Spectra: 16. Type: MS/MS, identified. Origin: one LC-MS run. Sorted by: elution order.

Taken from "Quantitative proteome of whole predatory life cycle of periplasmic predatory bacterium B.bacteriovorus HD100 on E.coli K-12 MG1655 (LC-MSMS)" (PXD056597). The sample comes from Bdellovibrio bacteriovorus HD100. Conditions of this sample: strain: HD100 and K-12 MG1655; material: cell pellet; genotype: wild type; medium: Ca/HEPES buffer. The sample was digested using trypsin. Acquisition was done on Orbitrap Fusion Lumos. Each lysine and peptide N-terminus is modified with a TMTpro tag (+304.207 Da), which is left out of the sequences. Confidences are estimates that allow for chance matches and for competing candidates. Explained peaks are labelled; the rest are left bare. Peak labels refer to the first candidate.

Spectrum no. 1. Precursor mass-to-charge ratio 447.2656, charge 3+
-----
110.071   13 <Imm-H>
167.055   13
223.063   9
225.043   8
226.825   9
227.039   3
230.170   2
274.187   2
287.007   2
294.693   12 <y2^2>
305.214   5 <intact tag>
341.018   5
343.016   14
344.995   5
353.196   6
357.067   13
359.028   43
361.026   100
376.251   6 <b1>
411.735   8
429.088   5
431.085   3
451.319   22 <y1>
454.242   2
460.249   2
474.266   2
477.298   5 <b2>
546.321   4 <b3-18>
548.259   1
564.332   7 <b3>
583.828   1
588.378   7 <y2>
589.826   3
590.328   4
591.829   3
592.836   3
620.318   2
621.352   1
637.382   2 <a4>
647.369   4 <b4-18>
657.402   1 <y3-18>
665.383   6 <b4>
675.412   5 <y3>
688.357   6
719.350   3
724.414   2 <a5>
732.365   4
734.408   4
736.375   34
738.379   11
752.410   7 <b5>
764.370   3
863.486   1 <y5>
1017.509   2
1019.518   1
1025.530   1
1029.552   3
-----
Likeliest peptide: ATSTSHK
Confidence: firm

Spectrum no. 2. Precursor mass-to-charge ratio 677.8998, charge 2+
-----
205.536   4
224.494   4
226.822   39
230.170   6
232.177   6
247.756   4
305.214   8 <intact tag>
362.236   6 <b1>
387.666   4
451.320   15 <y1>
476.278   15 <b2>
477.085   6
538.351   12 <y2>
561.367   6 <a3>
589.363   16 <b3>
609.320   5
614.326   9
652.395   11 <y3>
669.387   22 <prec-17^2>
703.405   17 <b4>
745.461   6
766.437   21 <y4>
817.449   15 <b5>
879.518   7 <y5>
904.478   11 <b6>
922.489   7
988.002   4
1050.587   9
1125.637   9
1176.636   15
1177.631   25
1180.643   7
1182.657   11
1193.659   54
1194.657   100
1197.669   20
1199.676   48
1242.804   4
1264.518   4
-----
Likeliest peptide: GNLNNSK
Confidence: firm

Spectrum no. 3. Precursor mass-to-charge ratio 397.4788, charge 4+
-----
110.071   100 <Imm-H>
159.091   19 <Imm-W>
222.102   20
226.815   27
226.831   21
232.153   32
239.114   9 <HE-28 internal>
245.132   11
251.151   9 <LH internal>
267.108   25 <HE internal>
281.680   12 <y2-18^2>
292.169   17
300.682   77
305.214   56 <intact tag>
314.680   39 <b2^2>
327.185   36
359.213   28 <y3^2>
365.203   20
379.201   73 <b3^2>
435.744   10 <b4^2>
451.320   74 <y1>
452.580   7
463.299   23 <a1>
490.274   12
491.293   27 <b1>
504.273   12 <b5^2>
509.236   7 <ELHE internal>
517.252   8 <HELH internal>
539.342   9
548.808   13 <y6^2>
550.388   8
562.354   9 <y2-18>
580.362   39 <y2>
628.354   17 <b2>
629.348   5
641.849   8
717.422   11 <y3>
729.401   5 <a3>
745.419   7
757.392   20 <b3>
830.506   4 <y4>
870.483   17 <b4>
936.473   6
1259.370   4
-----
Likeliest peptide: WHELHEK
Confidence: firm

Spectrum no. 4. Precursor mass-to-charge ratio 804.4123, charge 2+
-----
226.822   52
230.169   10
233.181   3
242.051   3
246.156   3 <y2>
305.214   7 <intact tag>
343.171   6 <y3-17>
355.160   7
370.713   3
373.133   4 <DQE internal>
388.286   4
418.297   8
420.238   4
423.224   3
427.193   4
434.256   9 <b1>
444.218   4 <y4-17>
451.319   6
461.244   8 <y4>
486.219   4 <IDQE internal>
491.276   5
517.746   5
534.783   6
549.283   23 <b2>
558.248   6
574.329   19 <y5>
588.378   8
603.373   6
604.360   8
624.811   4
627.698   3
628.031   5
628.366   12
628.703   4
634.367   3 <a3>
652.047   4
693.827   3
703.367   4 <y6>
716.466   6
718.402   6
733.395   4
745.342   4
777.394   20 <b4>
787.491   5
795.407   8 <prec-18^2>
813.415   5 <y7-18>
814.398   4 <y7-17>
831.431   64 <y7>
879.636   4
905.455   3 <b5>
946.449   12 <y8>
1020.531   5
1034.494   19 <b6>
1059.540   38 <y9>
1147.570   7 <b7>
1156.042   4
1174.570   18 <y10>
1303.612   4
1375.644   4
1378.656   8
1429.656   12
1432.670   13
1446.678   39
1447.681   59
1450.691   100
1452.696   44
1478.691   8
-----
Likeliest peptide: EDIDQEITNAR
Confidence: firm

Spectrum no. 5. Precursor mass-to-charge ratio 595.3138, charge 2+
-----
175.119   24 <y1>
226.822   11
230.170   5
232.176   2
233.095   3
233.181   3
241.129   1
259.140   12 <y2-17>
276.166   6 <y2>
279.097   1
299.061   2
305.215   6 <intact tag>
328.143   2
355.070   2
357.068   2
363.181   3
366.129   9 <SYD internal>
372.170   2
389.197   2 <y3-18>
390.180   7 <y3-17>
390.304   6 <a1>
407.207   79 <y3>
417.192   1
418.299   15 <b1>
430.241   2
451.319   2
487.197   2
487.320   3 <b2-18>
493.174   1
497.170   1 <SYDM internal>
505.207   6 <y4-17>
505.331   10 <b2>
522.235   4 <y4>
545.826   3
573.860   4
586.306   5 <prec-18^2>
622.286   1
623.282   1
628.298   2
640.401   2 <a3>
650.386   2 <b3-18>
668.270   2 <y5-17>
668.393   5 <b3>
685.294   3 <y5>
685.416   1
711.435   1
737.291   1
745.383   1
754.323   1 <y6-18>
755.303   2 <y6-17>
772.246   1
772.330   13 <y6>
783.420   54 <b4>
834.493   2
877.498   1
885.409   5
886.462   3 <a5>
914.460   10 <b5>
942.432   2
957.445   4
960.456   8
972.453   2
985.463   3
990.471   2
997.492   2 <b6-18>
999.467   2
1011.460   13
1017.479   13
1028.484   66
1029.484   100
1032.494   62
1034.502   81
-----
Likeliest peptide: LSYDMTR
Confidence: firm

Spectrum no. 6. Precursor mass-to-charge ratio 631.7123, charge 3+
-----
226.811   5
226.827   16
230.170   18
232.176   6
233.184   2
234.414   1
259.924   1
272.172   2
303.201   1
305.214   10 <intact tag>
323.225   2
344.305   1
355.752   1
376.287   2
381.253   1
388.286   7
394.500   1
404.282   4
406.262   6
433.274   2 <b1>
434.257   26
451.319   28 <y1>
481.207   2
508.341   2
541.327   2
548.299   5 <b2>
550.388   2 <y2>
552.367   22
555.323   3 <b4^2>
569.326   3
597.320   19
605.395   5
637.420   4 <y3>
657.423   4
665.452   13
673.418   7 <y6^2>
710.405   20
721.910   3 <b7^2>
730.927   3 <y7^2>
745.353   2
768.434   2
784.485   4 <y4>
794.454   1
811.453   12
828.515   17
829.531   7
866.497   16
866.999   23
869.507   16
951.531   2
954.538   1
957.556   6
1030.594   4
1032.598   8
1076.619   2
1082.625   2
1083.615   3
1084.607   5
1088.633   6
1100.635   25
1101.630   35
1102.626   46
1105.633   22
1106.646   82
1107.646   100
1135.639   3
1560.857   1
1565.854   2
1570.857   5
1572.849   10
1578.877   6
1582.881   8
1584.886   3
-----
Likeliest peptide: QDKEFSVK
Confidence: good

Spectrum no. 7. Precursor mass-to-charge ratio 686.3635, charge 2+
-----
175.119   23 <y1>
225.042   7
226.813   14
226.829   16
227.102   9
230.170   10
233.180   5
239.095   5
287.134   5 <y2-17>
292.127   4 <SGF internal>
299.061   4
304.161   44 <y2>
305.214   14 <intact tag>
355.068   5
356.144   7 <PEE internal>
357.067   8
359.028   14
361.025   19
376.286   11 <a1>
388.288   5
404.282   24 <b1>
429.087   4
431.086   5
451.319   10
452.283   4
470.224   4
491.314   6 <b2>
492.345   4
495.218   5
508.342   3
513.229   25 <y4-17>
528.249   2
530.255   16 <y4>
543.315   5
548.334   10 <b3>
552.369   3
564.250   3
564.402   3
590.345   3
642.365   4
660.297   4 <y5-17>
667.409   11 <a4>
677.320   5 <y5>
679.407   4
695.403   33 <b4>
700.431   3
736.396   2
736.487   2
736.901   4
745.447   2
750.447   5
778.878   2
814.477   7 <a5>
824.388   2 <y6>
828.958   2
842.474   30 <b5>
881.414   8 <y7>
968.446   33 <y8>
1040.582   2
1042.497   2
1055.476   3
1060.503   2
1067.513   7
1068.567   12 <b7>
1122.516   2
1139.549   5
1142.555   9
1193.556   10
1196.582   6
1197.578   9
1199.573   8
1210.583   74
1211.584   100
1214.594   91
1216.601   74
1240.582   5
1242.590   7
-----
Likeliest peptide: VSGFFPEER
Confidence: firm

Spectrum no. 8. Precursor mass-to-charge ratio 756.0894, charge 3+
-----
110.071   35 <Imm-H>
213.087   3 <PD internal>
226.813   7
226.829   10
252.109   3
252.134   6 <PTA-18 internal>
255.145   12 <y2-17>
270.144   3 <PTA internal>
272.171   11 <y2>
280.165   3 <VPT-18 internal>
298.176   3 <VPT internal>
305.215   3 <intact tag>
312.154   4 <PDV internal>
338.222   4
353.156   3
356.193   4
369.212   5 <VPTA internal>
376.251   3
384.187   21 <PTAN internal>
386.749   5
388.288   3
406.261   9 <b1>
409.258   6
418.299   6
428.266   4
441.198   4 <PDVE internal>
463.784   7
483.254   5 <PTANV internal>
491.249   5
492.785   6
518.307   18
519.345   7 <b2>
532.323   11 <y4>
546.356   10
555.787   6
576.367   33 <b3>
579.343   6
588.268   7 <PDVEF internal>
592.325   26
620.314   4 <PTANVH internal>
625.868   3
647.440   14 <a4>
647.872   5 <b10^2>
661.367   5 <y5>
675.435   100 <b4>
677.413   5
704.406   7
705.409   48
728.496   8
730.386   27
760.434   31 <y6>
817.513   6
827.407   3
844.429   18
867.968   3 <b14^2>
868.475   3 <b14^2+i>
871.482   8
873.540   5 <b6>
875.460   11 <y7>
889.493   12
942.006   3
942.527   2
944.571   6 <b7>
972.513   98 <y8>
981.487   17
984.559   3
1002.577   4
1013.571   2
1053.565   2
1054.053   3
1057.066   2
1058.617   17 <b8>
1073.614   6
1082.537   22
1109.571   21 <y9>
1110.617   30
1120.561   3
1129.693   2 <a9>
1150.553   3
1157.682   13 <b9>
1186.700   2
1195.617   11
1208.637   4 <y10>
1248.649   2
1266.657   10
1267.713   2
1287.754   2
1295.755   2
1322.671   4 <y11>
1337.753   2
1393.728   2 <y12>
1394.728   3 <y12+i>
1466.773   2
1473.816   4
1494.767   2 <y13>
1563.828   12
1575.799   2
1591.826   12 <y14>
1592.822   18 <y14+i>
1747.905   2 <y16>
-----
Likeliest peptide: TIGVPTANVHPDVEFIPR
Confidence: firm
Looks chimeric with: ASEIPSIAITHNPDVFPR (3+), giving y4 518.31, b3 592.33, b4 705.41, y6 730.39, y7 844.43, b6 889.49, y8 981.49, b7 1002.58, b8 1073.61, y9 1082.54, b9 1186.70, y10 1195.62, y11 1266.66, b10 1287.75, y13 1466.77, y14 1563.83

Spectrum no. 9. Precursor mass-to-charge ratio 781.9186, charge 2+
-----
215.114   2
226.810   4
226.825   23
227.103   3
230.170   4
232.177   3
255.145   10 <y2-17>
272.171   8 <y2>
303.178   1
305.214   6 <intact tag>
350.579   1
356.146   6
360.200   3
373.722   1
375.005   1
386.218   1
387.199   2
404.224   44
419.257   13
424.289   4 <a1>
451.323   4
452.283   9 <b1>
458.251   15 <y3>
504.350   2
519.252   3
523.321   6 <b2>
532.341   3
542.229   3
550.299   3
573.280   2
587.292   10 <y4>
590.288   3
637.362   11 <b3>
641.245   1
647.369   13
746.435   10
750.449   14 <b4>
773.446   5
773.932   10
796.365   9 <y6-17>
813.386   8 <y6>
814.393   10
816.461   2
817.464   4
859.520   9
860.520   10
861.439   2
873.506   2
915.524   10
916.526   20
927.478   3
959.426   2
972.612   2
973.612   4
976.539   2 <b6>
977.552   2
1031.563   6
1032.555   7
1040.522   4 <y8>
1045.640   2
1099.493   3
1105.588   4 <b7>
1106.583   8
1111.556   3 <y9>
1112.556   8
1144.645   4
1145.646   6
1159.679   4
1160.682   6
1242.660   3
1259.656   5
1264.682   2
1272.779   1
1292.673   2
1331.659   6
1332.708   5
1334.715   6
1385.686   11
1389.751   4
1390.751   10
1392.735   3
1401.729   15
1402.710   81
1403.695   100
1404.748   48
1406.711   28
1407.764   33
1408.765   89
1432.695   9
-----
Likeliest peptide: FANLPEEWPR
Confidence: good
Looks chimeric with: NIDVLIADTAGR (2+), giving y3 303.18, y4 404.22, y5 519.25, b2 532.34, y6 590.29, b3 647.37, b4 746.44, y8 816.46, b5 859.52, y9 915.52, b6 972.61

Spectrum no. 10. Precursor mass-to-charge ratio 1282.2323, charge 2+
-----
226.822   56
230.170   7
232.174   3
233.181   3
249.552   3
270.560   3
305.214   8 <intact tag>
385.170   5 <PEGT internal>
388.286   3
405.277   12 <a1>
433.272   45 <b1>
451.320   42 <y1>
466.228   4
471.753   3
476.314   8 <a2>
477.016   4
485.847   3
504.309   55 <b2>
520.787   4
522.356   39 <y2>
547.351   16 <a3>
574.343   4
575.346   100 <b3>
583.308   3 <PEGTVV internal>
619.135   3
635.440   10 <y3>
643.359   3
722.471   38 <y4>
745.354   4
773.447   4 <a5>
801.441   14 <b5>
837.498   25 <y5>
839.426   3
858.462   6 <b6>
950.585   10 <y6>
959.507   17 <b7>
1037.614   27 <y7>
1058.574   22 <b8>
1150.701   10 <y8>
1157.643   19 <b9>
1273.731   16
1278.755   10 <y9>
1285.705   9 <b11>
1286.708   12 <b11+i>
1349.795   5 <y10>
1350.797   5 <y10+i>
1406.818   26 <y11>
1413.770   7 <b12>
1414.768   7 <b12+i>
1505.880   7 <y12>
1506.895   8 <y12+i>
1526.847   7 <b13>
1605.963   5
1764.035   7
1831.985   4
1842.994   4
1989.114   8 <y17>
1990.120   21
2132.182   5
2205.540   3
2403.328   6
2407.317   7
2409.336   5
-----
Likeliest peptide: QAAPEGTVVGAQISIDSLAK
Confidence: firm

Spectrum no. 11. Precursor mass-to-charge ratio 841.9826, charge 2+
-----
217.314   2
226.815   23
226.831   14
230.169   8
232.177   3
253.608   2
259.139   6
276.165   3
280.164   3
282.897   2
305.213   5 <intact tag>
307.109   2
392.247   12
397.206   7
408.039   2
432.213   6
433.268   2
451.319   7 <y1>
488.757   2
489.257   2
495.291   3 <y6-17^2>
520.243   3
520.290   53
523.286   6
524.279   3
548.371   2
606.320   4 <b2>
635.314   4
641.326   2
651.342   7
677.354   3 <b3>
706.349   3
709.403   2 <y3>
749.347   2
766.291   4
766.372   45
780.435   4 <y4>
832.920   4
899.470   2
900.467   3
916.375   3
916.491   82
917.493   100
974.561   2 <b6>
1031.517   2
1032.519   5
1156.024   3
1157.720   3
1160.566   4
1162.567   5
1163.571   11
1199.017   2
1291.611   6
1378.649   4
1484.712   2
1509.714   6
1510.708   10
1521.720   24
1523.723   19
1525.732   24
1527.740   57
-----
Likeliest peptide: WDAILAEEK
Confidence: good
Looks chimeric with: SMQDPIADMLTR (2+), giving y2 276.17, y4 520.29, b2 523.29, y5 635.31, b3 651.34, y6 706.35, b4 766.37, y8 916.49, y9 1031.52, b8 1162.57

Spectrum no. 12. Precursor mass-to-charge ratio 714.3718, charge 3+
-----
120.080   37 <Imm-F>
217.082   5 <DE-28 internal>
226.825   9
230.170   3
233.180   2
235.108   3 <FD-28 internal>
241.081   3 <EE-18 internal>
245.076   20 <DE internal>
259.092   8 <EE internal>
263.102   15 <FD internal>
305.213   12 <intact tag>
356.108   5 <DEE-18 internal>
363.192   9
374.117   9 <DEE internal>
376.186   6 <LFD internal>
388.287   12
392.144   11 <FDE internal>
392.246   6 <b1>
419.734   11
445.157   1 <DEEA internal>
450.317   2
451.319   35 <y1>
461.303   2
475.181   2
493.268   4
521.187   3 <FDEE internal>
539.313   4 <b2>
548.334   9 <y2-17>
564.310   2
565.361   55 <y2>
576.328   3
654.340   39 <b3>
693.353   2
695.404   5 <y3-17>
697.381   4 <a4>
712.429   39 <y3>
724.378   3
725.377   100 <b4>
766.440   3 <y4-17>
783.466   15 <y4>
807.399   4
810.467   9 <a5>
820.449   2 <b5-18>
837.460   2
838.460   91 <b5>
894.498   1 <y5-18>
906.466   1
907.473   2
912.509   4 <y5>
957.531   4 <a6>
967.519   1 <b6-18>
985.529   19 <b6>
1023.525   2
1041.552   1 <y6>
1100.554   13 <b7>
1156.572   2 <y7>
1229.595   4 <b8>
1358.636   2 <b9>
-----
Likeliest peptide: SFDALFDEEAFNK
Confidence: firm

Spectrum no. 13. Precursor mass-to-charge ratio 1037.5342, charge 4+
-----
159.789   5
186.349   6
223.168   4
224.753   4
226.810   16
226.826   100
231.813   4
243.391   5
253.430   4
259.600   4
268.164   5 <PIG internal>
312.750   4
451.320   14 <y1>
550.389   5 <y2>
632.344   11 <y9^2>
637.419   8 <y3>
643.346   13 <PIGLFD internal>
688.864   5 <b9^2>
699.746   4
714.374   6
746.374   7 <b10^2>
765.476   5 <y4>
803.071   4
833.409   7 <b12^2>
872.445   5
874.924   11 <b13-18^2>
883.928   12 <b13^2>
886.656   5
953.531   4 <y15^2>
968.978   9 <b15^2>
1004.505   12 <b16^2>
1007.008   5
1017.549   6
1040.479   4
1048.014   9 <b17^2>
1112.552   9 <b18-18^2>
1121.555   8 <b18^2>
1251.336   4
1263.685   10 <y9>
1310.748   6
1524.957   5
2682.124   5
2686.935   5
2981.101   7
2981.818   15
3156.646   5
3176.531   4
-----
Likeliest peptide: EM(ox)RPQSVEVDSSTIGASFPIGLFDPNTGEQSVK
Confidence: good

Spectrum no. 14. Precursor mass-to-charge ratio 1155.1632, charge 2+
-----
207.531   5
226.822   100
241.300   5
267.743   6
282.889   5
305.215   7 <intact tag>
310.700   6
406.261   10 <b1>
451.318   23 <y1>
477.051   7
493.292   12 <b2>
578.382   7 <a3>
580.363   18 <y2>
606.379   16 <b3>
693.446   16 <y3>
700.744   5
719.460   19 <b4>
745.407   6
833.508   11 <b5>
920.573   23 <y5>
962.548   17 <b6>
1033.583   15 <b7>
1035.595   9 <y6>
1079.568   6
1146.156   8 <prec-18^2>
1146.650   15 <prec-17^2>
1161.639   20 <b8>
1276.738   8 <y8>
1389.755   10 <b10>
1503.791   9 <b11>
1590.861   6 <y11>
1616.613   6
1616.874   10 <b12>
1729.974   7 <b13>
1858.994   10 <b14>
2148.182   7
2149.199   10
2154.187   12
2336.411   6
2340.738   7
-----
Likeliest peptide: TSILNEAQLDNLLEK
Confidence: firm

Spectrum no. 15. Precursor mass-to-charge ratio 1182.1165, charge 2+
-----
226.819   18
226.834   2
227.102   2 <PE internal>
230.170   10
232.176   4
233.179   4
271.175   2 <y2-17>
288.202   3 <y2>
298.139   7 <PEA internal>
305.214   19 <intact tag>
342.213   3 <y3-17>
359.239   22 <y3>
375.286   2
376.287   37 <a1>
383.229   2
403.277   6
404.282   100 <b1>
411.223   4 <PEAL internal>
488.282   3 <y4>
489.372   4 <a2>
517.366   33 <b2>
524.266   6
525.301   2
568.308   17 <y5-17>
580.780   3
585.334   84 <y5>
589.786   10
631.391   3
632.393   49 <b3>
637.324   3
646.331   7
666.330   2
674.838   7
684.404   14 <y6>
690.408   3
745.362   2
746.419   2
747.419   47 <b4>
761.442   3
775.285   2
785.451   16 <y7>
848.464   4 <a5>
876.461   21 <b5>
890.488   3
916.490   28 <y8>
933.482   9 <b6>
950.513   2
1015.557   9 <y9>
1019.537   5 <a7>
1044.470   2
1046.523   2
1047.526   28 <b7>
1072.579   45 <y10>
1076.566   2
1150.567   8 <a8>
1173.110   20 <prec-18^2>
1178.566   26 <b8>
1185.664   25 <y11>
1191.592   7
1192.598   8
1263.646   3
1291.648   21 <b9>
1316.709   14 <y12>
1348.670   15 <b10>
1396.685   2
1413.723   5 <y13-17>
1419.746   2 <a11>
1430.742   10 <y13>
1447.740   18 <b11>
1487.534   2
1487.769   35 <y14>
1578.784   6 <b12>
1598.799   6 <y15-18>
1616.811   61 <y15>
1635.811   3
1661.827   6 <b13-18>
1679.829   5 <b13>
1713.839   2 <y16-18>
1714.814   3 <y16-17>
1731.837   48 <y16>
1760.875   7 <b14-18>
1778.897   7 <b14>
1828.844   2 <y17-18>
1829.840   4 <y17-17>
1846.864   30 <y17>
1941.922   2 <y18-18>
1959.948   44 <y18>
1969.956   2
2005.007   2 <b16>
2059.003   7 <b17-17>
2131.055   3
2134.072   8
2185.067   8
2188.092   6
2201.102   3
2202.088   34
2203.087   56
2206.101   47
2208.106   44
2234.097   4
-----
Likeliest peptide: VIDDEGNMLGVMTVPEALR
Confidence: firm

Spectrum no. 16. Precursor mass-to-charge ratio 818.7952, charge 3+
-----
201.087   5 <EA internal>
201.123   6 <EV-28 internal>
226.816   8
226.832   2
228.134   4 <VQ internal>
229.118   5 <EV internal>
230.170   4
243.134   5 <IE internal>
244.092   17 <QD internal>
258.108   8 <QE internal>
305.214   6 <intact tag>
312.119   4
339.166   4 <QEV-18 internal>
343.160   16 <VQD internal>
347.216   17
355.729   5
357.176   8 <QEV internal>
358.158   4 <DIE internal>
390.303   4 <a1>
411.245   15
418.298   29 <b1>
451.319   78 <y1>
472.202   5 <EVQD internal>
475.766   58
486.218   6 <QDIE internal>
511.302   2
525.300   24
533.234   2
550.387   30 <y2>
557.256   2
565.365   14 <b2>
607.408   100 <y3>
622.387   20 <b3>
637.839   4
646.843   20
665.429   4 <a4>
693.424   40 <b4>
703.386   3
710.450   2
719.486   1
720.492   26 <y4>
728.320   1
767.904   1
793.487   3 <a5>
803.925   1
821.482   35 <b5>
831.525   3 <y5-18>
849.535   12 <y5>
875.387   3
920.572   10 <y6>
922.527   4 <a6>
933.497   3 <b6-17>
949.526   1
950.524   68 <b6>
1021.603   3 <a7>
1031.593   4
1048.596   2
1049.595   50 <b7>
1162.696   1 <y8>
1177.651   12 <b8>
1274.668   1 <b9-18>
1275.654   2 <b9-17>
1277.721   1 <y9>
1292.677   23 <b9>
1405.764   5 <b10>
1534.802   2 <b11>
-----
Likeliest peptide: IFGAQEVQDIEAELGVK
Confidence: firm